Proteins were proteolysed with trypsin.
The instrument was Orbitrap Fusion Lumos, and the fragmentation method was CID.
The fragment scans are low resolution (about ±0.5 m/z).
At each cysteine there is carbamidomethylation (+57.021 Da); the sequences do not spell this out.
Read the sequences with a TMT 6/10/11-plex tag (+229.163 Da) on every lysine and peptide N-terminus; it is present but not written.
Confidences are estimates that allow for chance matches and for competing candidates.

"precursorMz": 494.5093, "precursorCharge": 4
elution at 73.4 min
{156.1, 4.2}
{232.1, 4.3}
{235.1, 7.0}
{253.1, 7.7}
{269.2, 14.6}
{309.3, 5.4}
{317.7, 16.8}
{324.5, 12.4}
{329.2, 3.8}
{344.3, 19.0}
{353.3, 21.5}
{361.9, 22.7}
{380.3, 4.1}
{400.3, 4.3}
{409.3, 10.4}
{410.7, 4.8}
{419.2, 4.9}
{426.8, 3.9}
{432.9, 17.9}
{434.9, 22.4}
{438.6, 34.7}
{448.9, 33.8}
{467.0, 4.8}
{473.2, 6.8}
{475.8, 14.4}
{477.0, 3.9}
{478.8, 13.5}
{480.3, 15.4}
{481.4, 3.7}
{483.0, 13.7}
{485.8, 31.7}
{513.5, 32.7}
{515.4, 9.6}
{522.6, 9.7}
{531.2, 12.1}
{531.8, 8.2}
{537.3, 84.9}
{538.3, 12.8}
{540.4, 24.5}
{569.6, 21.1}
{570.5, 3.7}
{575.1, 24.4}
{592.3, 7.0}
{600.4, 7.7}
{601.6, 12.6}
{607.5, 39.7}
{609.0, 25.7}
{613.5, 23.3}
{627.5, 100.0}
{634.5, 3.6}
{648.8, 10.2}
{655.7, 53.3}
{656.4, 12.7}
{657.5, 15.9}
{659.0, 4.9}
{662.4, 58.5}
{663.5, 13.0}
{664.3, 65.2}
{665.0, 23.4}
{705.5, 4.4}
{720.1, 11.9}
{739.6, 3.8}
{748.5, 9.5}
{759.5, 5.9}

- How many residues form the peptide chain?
  It has 15 residues.

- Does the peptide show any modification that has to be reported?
  Modifications to report: none.

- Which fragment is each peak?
  156.1 y_1, 235.1 y_2-H2O, 253.1 y_2, 269.2 y_5++, 317.7 y_9+++, 329.2 b_1, 361.9 y_7++, 409.3 y_3, 419.2 y_8++, 438.6 y_12+++, 448.9 b_5++, 475.8 y_9++, 480.3 y_4, 481.4 y_4 13C, 513.5 b_6++, 515.4 b_2, 537.3 y_5, 538.3 y_5 13C, 540.4 y_10++, 607.5 b_14+++, 609.0 y_11++, 627.5 b_8++, 634.5 a_3, 655.7 b_9++, 657.5 y_12++, 662.4 b_3, 663.5 b_3 13C, 720.1 b_10++, 748.5 b_11++, 759.5 b_4

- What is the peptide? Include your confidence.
  VWFPHELDGQGARPH, 99%

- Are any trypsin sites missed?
  Count: 0.

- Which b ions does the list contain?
  b1, b2, b3, b4, b5, b6, b8, b9, b10, b11 and b14.